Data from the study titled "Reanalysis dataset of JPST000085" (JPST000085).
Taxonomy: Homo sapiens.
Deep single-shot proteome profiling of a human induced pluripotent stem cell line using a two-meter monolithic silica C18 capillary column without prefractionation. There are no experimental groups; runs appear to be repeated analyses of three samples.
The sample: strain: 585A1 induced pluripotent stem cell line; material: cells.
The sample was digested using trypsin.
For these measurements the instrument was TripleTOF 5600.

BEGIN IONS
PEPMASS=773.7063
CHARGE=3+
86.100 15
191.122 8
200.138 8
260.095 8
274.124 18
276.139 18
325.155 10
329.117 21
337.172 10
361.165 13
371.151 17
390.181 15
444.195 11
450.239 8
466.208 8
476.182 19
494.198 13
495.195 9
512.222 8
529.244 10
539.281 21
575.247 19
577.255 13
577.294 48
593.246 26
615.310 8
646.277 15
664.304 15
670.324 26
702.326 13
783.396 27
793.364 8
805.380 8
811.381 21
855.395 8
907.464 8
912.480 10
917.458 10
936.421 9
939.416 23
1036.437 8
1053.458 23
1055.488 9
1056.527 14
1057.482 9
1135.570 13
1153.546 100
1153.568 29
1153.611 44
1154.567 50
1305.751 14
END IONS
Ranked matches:
* DSGSFVAFQNIPGSELMSSFAK (confidence 0.90)
Mods: none | Chemical formula: C103H155N25O34S | Calculated mass: 2318.0889 Da | Error: +3.5 ppm | Share of listed intensity explained: 40% | Species: Homo sapiens
Assigned peaks:
y2-H2O 200.138
b5-H2O 476.182
b5 494.198
y5 539.281
b6-H2O 575.247
b6 593.246
b7-H2O 646.277
b7 664.304
y6 670.324
y7 783.396
b8-H2O 793.364
y16-NH3++ 855.395
b9 939.416
b10-NH3 1036.437
b10 1053.458
y11 1153.546